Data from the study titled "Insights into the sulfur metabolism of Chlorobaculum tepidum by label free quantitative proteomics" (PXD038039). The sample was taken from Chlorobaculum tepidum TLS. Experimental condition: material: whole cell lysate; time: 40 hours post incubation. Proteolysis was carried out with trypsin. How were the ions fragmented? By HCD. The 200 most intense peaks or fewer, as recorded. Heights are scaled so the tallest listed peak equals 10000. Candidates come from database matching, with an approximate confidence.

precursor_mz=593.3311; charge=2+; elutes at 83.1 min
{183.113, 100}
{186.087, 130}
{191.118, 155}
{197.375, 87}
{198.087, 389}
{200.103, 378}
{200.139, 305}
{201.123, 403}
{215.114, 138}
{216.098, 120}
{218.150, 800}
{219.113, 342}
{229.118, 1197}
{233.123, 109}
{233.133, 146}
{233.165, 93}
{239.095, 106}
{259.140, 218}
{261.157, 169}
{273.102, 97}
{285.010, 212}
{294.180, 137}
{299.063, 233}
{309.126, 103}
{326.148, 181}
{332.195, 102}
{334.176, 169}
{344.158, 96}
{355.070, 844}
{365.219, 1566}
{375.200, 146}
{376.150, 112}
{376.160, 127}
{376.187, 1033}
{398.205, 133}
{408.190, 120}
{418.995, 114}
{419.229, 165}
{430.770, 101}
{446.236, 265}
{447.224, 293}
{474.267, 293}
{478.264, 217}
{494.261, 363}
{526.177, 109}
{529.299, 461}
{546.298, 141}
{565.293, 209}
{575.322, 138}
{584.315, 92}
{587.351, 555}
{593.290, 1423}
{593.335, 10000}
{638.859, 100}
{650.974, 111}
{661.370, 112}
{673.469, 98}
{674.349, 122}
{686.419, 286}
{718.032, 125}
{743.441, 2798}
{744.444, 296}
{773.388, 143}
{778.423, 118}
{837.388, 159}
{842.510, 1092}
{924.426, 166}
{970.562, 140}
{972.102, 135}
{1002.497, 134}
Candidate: GSAQVGVLVAER
ID confidence: secure, 99%
Formula: C50H88N16O17; Calculated monoisotopic mass: 1184.6513 Da; Precursor error: -3.1 ppm; Intensity explained: 51%; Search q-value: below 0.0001; Protein: Electron transfer flavoprotein subunit beta (etfB, Q8KAL4); Protein positions: 126-137
Interpreted peaks:
| m/z | ion |
|---|---|
| 375.200 | y3 |
| 474.267 | y4 |
| 587.351 | y5 |
| 686.419 | y6 |
| 743.441 | y7 |
| 842.510 | y8 |
| 970.562 | y9 |
| 216.098 | b3 |
| 344.158 | b4 |
| 198.087 | b3-H2O |
| 326.148 | b4-H2O |
| 593.335 | precursor²⁺ |
| 744.444 | y7 13C |